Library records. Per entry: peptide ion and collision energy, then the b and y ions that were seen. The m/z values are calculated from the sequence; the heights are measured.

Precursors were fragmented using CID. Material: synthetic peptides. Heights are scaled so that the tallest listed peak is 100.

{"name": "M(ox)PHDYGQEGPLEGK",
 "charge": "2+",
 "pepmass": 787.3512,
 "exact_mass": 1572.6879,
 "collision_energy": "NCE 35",
 "ms2": [[600.335,3,"y6"],[665.307,100,"y12^2"],[914.458,2,"y9"],[974.367,2,"b8"],[1077.521,5,"y10"],[1192.548,3,"y11"],[1329.607,2,"y12"],[1370.568,1,"b12"]]}

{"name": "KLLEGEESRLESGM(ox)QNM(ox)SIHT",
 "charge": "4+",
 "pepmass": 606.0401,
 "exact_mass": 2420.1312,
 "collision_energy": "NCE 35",
 "ms2": [[257.124,14,"y2"],[302.642,2,"y5^2"],[355.270,1,"b3"],[359.663,5,"y6^2"],[370.208,5,"y3"],[423.692,16,"y7^2"],[457.241,36,"y4"],[457.909,9,"b12^3"],[476.916,1,"b13^3"],[484.313,2,"b4"],[497.210,7,"y8^2"],[521.780,7,"b9^2"],[525.721,2,"y9^2"],[525.928,62,"b14^3"],[541.334,6,"b5"],[568.614,19,"b15^3"],[569.237,14,"y10^2"],[578.322,5,"b10^2"],[584.594,2,"y15^3"],[642.843,42,"b11^2"],[646.616,1,"y17^3"],[655.640,73,"b17^3"],[670.377,4,"b6"],[684.651,6,"b18^3"],[686.359,16,"b12^2"],[714.870,100,"b13^2"],[718.319,33,"y6"],[722.345,10,"b19^3"],[727.325,2,"y19^3"],[765.019,9,"y20^3"],[768.351,12,"y13^2"],[788.388,95,"b14^2"],[799.420,6,"b7"],[811.867,2,"y14^2"],[846.377,15,"y7"],[852.417,30,"b15^2"],[909.439,10,"b16^2"],[1026.472,2,"b18^2"]]}

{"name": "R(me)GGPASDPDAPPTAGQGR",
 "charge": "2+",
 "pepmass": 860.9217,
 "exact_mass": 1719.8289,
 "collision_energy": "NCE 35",
 "ms2": [[566.773,2,"b12^2"],[655.316,100,"b7"],[686.358,4,"y7"],[783.411,6,"y8"],[854.448,52,"y9"],[867.396,11,"b9"],[938.433,6,"b10"],[1066.528,86,"y11"]]}

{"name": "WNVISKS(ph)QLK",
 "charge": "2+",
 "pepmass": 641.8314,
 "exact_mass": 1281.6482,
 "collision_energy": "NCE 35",
 "ms2": [[260.197,7,"y2"],[301.130,100,"b2"],[342.178,3,"y5^2"],[385.694,3,"y6^2"],[388.255,21,"y3"],[400.198,82,"b3"],[442.236,4,"y7^2"],[448.207,4,"b7^2"],[491.770,29,"y8^2"],[512.237,11,"b8^2"],[513.282,45,"b4"],[548.792,38,"y9^2"],[555.254,47,"y4"],[568.779,8,"b9^2"],[600.314,19,"b5"],[683.349,5,"y5"],[728.409,38,"b6"],[770.381,67,"y6"],[883.465,80,"y7"],[895.407,2,"b7"],[982.533,32,"y8"],[1023.466,5,"b8"],[1096.576,3,"y9"],[1136.550,24,"b9"]]}

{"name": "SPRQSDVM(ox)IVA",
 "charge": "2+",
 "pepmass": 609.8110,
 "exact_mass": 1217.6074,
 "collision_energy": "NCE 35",
 "ms2": [[189.123,1,"y2"],[449.243,2,"y4"],[459.211,12,"b8^2"],[515.753,66,"b9^2"],[556.284,14,"b5"],[565.287,100,"b10^2"],[671.311,2,"b6"],[770.379,4,"b7"],[917.415,7,"b8"],[1030.499,9,"b9"]]}

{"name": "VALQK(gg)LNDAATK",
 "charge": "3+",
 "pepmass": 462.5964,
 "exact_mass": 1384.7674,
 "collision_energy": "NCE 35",
 "ms2": [[147.113,2,"y1"],[171.113,16,"b2"],[248.160,2,"y2"],[284.197,6,"b3"],[310.156,3,"y6^2"],[319.198,6,"y3"],[327.700,4,"b5^2"],[366.698,4,"y7^2"],[384.242,8,"b6^2"],[390.235,10,"y4"],[412.255,13,"b4"],[441.264,15,"b7^2"],[487.767,24,"y8^2"],[498.777,7,"b8^2"],[505.262,15,"y5"],[534.296,3,"b9^2"],[551.796,14,"y9^2"],[569.814,3,"b10^2"],[608.338,100,"y10^2"],[619.305,38,"y6"],[620.338,15,"b11^2"],[643.857,26,"y11^2"],[654.393,6,"b5"],[732.389,3,"y7"],[767.477,4,"b6"]]}

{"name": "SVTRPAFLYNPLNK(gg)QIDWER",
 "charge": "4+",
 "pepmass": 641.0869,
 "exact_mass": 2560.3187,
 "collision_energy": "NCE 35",
 "ms2": [[303.138,2,"y4^2"],[304.162,1,"y2"],[359.680,2,"y5^2"],[380.211,3,"b7^2"],[423.709,1,"y6^2"],[436.753,22,"b8^2"],[444.257,2,"b4"],[471.581,3,"y10^3"],[490.241,5,"y3"],[509.595,20,"y11^3"],[518.285,19,"b9^2"],[544.778,2,"y7^2"],[563.950,5,"y12^3"],[572.646,8,"b14^3"],[575.306,30,"b10^2"],[601.799,5,"y8^2"],[605.268,16,"y4"],[612.346,6,"b6"],[615.332,6,"b15^3"],[623.833,2,"b11^2"],[653.027,3,"b16^3"],[658.341,3,"y9^2"],[680.375,1,"b12^2"],[691.369,1,"b17^3"],[706.868,42,"y10^2"],[718.352,10,"y5"],[737.396,3,"b13^2"],[753.395,2,"b18^3"],[759.415,9,"b7"],[763.889,21,"y11^2"],[792.413,100,"y18^3"],[825.436,1,"y19^3"],[845.421,15,"y12^2"],[846.410,21,"y6"],[858.465,2,"b14^2"],[872.499,13,"b8"],[901.963,3,"y13^2"],[922.494,5,"b15^2"],[1035.562,4,"b9"],[1036.550,3,"b17^2"],[1149.605,1,"b10"]]}

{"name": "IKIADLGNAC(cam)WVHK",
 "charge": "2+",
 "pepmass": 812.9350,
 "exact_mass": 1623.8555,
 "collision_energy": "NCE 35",
 "ms2": [[242.186,5,"b2"],[284.172,10,"y2"],[355.270,13,"b3"],[356.224,2,"b7^2"],[383.240,9,"y3"],[413.245,6,"b8^2"],[426.307,8,"b4"],[457.719,3,"y7^2"],[528.779,1,"b10^2"],[541.334,48,"b5"],[542.771,13,"y9^2"],[569.319,25,"y4"],[600.285,6,"y10^2"],[621.819,2,"b11^2"],[635.803,9,"y11^2"],[654.419,30,"b6"],[671.353,1,"b12^2"],[692.346,36,"y12^2"],[711.440,17,"b7"],[729.350,22,"y5"],[739.882,64,"b13^2"],[756.393,25,"y13^2"],[800.387,20,"y6"],[825.483,8,"b8"],[896.520,15,"b9"],[914.430,25,"y7"],[971.452,100,"y8"],[1056.551,11,"b10"],[1084.536,88,"y9"],[1199.563,38,"y10"],[1242.630,13,"b11"],[1270.600,49,"y11"],[1341.698,41,"b12"],[1383.684,39,"y12"],[1478.757,7,"b13"]]}